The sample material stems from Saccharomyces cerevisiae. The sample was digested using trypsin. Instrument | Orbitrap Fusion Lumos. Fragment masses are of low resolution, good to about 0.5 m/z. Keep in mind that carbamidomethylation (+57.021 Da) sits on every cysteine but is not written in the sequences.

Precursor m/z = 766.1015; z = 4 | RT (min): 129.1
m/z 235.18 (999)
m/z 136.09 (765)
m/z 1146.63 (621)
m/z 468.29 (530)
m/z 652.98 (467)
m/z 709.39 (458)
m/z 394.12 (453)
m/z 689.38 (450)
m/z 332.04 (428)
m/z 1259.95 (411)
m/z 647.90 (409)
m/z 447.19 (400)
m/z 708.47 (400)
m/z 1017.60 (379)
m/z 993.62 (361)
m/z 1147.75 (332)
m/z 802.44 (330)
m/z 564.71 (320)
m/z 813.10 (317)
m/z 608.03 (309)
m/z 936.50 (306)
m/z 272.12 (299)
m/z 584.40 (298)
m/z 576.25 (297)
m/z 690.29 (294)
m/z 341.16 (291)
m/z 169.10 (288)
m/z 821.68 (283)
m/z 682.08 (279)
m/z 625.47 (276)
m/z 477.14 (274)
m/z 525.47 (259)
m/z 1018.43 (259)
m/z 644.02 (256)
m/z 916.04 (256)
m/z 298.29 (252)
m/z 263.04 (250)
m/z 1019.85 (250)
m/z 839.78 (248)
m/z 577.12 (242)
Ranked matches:
1. VYDDTIGDVDT[+79.9663]QEDGVIETNIIEHYK (confidence 85%)
PTMs: phosphorylation on T11
Precursor mass error: +9.1 ppm
Matched intensity: 42%
Protein: High-affinity methionine permease (MUP1, P50276)
Location: 542-567
Taxon: Saccharomyces cerevisiae
Residues the ladder does not order: V1-Y2, D3-D14, G15-I17, T19-N20, H24-K26
Annotation:
| m/z | ion |
|---|---|
| 136.09 | imm. Y |
| 235.18 | a2 |
| 263.04 | b2 |
| 447.19 | y3 |
| 576.25 | y4 |
| 689.38 | y5 |
| 708.47 | y12(2+) |
| 802.44 | y6 |
| 821.68 | y14-18(2+) |
| 993.62 | y17-98(2+) |
| 1017.60 | y8 |
| 1018.43 | y8 isotope |
| 1146.63 | y9 |
| 1147.75 | y9 isotope |